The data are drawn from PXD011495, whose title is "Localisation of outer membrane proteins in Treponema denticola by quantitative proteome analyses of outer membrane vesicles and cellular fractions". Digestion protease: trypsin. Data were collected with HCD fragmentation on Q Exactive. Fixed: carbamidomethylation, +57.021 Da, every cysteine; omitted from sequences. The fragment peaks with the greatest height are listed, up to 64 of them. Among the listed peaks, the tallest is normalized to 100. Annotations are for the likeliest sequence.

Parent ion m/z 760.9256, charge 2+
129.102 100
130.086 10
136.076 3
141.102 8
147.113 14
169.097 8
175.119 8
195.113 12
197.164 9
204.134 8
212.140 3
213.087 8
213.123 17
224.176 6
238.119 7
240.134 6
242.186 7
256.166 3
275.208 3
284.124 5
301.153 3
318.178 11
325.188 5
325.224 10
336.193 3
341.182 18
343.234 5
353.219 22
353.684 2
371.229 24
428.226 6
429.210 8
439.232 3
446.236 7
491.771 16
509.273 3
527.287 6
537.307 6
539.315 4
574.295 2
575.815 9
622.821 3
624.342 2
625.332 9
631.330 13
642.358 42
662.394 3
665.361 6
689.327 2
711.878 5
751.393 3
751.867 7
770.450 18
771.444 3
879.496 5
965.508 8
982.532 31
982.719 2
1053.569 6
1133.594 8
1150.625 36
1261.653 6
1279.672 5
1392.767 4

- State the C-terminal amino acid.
  K, that is, lysine.

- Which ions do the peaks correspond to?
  [(147.113, "y1"), (204.134, "y2"), (318.178, "y3"), (446.236, "y4"), (642.358, "y6"), (770.450, "y7"), (982.532, "y9"), (491.771, "y9++"), (1053.569, "y10"), (527.287, "y10++"), (1150.625, "y11"), (575.815, "y11++"), (1279.672, "y12"), (242.186, "b2"), (371.229, "b3"), (539.315, "b5"), (751.393, "b7"), (879.496, "b8"), (129.102, "y1-H2O"), (130.086, "y1-NH3"), (301.153, "y3-NH3"), (428.226, "y4-H2O"), (429.210, "y4-NH3"), (625.332, "y6-NH3"), (965.508, "y9-NH3"), (1133.594, "y11-NH3"), (1261.653, "y12-H2O"), (631.330, "y12-H2O++"), (224.176, "b2-H2O"), (353.219, "b3-H2O"), (343.234, "a3"), (141.102, "int PA-CO"), (169.097, "int PA"), (213.087, "int PD"), (284.124, "int APD"), (325.188, "int PVQ"), (325.224, "int KPV"), (341.182, "int PDK"), (439.232, "int PVQN"), (509.273, "int PAPDK"), (537.307, "int PDKPV"), (665.361, "int PDKPVQ")]

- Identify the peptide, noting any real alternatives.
  KIEPAPDKPVQNGK
P(correct): 99%
Runners-up: none close

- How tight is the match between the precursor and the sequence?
  m/z calculated: 760.9252. Resulting error: +0.5 ppm.

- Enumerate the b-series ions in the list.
  b2, b3, b5, b7 and b8.